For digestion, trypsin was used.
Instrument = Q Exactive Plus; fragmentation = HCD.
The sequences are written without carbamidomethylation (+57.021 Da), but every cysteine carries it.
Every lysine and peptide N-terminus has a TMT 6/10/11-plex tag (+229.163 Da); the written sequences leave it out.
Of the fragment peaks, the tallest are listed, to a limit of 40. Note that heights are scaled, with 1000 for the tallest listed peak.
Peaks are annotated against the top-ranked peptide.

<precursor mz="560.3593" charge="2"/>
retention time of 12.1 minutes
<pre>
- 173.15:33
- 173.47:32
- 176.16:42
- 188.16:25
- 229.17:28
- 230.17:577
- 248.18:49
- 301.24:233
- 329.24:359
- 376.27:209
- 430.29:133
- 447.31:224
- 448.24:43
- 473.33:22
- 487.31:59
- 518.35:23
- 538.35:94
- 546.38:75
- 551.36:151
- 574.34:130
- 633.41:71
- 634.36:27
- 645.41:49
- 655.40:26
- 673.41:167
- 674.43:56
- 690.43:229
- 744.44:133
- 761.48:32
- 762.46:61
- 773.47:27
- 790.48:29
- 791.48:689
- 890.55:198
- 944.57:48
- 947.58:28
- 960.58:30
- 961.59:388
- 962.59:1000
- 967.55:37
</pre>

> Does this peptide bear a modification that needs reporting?
No, none.

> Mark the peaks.
230.17  whole tag
301.24  a_1+
329.24  b_1+
376.27  y_1+
430.29  b_2+
447.31  y_2+
487.31  b_3+
546.38  y_3+
551.36  prec-H2O++
574.34  b_4+
633.41  y_4+
645.41  a_5+
655.40  b_5-H2O+
673.41  b_5+
690.43  y_5+
744.44  b_6+
773.47  y_6-H2O+
791.48  y_6+

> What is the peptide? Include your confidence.
VTGSVAK, secure, 99%